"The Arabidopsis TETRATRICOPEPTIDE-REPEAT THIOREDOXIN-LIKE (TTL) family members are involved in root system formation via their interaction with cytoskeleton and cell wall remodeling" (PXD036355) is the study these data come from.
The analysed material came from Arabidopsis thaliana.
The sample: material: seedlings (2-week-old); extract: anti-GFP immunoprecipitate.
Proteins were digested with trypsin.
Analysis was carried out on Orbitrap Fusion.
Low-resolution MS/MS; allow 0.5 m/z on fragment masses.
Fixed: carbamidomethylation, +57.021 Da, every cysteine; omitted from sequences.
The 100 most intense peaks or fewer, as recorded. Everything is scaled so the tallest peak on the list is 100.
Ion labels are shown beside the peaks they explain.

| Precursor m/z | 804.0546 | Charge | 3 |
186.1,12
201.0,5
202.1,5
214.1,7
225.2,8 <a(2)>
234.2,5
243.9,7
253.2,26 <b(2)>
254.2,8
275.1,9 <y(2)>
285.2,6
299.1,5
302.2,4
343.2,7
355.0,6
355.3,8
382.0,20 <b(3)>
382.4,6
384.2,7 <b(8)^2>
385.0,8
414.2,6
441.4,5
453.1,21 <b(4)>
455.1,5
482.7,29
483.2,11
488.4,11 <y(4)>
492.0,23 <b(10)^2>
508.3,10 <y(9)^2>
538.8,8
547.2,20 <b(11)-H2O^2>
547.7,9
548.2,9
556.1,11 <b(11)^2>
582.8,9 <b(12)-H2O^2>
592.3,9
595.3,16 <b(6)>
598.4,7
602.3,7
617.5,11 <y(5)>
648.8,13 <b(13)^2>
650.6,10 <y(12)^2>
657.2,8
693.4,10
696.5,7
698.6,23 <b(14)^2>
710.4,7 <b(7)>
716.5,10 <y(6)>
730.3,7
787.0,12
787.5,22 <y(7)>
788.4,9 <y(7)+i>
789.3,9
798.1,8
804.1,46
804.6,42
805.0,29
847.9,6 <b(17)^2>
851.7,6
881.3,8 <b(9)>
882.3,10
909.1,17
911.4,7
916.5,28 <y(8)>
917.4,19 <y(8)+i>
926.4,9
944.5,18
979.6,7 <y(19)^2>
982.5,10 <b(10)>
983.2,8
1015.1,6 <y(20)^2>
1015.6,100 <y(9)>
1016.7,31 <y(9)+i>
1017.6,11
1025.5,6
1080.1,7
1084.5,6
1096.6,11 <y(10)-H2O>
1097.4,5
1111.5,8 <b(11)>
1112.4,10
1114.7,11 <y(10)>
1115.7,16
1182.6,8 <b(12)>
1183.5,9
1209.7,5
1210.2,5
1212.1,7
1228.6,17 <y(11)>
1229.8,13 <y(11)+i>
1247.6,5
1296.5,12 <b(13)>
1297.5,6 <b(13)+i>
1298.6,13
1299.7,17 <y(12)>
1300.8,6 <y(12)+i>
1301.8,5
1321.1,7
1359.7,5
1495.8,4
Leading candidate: DHEAAAN[+0.9840]GNTEANVVEAVENVKK
Match probability: 95%
Theoretical neutral mass: 2409.1408 Da | Error: +0.5 ppm | Share of listed intensity explained: 51% | Cleavages seen: 18 of 22 | Precursor neutral mass: 2409.142 Da | Stretches of unproven order: D1-H2, N20-V21